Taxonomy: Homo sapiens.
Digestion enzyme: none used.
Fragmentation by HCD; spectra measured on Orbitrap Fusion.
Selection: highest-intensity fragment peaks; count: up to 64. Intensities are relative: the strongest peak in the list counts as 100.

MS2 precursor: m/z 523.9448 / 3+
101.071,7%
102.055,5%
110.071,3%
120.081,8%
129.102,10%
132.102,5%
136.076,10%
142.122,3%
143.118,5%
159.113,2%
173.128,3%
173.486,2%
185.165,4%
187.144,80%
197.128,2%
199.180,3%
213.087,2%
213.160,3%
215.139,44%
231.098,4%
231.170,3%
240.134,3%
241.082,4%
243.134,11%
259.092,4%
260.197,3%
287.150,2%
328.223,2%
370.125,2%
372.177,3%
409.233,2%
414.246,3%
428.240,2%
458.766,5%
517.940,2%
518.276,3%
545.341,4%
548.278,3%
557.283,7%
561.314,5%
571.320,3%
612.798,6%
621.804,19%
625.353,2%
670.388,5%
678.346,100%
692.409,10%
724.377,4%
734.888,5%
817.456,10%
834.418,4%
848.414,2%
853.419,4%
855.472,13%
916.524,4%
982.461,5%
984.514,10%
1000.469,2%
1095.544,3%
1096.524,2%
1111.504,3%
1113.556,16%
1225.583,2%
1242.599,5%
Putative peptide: TLLEEEYFREKL (high)
Modified residues: none | Formula: C72H112N16O23 | Share of listed intensity explained: 79% | Taxon: Homo sapiens | Neutral mass: 1568.813 Da
Interpreted peaks: y_10 2+ (678.346), a_2 (187.144), b_2 (215.139), y_9 2+ (621.804), y_8 (1113.556), y_6 (855.472), int LE (243.134), y_7 (984.514), imm. Y (136.076), y_5 (692.409), imm. F (120.081), y_8 2+ (557.283), y_9-H2O 2+ (612.798), int FREK (561.314), imm. E (102.055), y_1 (132.102), y_9 (1242.599), y_11 2+ (734.888), int EE (259.092), int EE-H2O (241.082), int EE-CO (231.098), y_4 (545.341), y_8-H2O 2+ (548.278), p-H2O 3+ 13C (518.276), int REK (414.246), y_8-H2O (1095.544), int LEE (372.177), y_2 (260.197), b_3 (328.223), b_2-H2O (197.128), p-H2O 3+ (517.940), y_9-NH3 (1225.583), y_8-NH3 (1096.524), y_6 2+ (428.240)